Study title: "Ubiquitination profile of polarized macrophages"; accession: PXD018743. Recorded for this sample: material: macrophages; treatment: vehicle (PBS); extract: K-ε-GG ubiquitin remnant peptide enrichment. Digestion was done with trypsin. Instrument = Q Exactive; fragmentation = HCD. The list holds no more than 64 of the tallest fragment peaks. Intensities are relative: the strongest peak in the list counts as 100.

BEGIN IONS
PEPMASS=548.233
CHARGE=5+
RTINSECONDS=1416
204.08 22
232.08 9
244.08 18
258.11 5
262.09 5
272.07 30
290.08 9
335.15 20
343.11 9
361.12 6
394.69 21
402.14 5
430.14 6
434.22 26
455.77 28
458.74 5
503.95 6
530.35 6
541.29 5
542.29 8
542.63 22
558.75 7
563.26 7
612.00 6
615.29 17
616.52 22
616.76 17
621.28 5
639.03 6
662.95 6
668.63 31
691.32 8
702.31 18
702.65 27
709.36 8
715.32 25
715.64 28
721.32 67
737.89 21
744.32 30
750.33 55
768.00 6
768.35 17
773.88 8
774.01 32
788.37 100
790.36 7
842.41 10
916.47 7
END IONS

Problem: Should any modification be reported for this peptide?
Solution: Yes - carbamidomethylation on C4, carbamidomethylation on C9, carbamidomethylation on C10, carbamidomethylation on C13, a diglycine remnant of ubiquitin on K14 and carbamidomethylation on C22.

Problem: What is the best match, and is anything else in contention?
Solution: GAEC(cam)ASGTC(cam)C(cam)HEC(cam)K(gg)VKPAGEVC(cam)R [0.98]

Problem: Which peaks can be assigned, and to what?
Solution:
  204.08 internal C(cam)A-CO
  232.08 internal C(cam)A
  244.08 internal TC(cam)-H2O
  258.11 b3
  262.09 internal TC(cam)
  272.07 internal EC(cam)-H2O
  290.08 internal EC(cam)
  335.15 y2
  343.11 internal AEC(cam)-H2O
  361.12 internal AEC(cam)
  394.69 y7++
  434.22 y3
  458.74 y8++
  563.26 y4
  615.29 y14+++
  668.63 y15+++
  691.32 y6
  702.31 y16+++
  702.65 y16+++ 13C
  709.36 y11++
  721.32 y17+++
  750.33 y18+++
  773.88 y12++
  774.01 y19+++
  788.37 y7
  842.41 y13++
  916.47 y8